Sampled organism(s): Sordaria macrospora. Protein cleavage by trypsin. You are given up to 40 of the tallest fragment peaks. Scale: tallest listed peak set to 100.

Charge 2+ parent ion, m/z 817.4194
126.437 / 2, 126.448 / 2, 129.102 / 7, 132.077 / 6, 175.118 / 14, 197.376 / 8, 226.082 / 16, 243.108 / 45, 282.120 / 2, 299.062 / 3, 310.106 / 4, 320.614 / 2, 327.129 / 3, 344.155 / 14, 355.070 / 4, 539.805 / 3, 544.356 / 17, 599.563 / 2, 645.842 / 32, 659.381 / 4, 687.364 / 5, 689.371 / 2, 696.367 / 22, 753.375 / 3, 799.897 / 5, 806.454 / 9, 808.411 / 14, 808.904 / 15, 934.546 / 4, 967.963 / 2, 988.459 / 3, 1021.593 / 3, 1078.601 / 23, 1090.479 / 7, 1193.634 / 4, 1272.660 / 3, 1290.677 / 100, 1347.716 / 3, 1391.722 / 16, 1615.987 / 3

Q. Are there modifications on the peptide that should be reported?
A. Negative.

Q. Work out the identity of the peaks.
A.
175.118 y1
544.356 y5
659.381 y6
806.454 y7
934.546 y8
1078.601 y10
539.805 y10++
1193.634 y11
1290.677 y12
645.842 y12++
1391.722 y13
696.367 y13++
243.108 b2
344.155 b3
1090.479 b10
1272.660 y12-H2O
687.364 y13-H2O++
226.082 b2-NH3
327.129 b3-NH3
808.411 precursor-H2O++
808.904 precursor-NH3++

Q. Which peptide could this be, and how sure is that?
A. NQTPDGSKFDAAVKR
Certainty: 99%

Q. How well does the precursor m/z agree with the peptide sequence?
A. The computed m/z is 817.4183; the error is therefore +1.4 ppm.

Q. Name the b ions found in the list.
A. b2, b3 and b10.